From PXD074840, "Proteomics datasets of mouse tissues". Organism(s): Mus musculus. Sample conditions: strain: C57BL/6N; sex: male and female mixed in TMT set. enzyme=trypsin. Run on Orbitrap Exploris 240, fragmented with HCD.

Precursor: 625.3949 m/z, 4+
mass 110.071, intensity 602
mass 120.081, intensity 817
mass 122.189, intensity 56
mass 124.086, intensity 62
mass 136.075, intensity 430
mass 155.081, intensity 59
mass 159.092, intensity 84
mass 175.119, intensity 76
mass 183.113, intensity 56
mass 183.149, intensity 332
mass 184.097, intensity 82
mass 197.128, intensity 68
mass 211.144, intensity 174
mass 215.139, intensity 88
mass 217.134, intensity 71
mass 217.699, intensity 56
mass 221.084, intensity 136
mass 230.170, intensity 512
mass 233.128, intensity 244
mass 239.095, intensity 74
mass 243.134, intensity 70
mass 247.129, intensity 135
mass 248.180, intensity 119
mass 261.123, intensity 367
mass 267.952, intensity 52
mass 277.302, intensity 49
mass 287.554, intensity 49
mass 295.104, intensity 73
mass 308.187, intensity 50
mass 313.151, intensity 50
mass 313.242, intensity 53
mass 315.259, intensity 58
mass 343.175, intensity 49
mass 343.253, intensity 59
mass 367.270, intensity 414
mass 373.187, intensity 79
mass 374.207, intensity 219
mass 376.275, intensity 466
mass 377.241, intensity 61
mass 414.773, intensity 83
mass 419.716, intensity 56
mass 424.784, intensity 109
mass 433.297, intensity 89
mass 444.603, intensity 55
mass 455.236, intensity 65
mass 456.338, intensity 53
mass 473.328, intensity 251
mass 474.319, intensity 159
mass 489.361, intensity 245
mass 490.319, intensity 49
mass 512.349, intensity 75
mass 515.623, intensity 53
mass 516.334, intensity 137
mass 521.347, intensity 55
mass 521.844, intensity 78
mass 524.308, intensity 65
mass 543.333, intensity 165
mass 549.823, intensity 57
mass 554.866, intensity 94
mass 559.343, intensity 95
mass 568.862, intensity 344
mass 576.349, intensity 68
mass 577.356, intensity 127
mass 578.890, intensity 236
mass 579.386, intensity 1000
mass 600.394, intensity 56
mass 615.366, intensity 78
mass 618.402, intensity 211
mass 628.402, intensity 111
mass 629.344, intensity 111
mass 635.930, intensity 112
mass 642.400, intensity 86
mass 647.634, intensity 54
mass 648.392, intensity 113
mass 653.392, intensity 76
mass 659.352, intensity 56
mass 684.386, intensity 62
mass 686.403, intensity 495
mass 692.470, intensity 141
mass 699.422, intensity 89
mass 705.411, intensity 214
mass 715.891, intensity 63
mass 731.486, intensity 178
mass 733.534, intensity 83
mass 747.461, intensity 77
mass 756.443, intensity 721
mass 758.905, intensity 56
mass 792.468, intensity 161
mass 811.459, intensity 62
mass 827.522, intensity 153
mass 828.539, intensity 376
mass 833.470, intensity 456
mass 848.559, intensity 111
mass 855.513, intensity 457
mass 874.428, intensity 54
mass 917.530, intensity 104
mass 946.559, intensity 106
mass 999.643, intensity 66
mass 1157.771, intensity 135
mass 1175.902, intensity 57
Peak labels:
y1	376.275
y2	733.534
y2(2+)	367.270
y3	848.559
y3(2+)	424.784
y4(2+)	474.319
y6	1157.771
y6(2+)	579.386
y7(2+)	635.930
y8(2+)	692.470
y9(3+)	516.334
b1	343.253
b3	543.333
b4	642.400
b5	699.422
b6	756.443
b7	855.513
a1	315.259
a7	827.522
internal PYL	374.207
immonium Y	136.075
tag ion	230.170
Interpretation: [TMT6plex]-IAEVGGVPYLLPLVN[Deamidated]K[TMT6plex]K[TMT6plex]
Posterior probability: 99%
Could also be: none
Theoretical neutral mass: 2497.5492 Da; Explained intensity: 36%; Bond coverage: 14 of 16; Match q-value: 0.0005